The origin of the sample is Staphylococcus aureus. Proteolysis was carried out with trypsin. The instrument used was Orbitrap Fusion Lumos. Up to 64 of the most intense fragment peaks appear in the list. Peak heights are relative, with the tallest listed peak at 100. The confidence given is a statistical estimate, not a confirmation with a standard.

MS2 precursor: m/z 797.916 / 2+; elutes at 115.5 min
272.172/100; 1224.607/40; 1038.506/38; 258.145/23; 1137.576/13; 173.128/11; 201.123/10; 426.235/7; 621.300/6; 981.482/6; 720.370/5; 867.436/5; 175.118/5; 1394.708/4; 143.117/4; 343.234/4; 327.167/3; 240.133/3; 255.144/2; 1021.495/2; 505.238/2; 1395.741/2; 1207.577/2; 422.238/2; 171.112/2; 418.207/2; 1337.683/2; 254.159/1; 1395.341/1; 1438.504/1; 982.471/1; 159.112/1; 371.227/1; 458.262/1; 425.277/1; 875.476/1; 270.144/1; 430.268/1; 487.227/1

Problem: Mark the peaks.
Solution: y(1) +R 175.12, y(2) +P 272.17, y(5) +SFD 621.30, y(6) +V 720.37, y(7) +F 867.44, y(8) +N 981.48, y(9) +G 1038.51, y(10) +V 1137.58, y(11) +S 1224.61, y(12) +I 1337.68, y(13) +G 1394.71, b(2) +SL 201.12, b(3) +G 258.15, b(4) +I 371.23, b(5) +S 458.26, b(9) 875.48, y(2)-H2O 254.16, y(2)-NH3 255.14, y(11)-NH3 1207.58, b(3)-H2O 240.13, a(2) 173.13, a(4) 343.23, a(5) 430.27, LG-CO internal 143.12, LG internal 171.11, VGNF internal 418.21

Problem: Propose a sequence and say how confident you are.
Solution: SLGISVGNFVSFDPR
ID confidence: almost certain, 99%

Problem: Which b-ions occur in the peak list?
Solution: b2, b3, b4, b5 and b9.

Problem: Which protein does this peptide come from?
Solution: Aminopeptidase (ysdC_2, A0A0E7NTZ3), residues 153 to 167.

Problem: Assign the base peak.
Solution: It is y(2) at m/z 272.172: the last 2 residues (PR), charge 1+.

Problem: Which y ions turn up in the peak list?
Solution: y1, y2, y5, y6, y7, y8, y9, y10, y11, y12 and y13.